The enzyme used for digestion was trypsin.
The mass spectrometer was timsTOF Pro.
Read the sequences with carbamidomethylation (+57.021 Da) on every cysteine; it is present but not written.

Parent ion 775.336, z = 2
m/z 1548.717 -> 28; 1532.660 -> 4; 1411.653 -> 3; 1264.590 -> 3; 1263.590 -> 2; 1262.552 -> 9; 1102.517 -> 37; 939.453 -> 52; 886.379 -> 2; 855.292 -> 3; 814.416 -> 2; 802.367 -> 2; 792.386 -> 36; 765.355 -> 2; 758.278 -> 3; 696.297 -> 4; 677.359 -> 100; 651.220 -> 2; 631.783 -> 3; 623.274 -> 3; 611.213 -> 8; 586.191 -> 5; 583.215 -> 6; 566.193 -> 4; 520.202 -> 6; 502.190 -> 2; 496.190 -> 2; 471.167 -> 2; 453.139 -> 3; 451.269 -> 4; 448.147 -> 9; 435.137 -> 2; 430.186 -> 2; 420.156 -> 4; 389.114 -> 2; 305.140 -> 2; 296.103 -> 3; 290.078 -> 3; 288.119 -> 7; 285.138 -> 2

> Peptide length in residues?
It contains 12 residues.

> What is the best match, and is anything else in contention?
SAECYFDPELYR
P(correct): 0.99

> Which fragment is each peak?
677.36 is y5, 939.45 is y7, 1102.52 is y8, 792.39 is y6, 448.15 is b4, 1262.55 is y9, 611.21 is b5, 288.12 is b3, 583.22 is a5, 586.19 is int(CYFD), 696.30 is y10^2, 420.16 is a4, 451.27 is y3, 631.78 is y9^2, 453.14 is int(ECY), 855.29 is b7-H2O, 290.08 is int(EC), 758.28 is b6, 471.17 is int(CYF)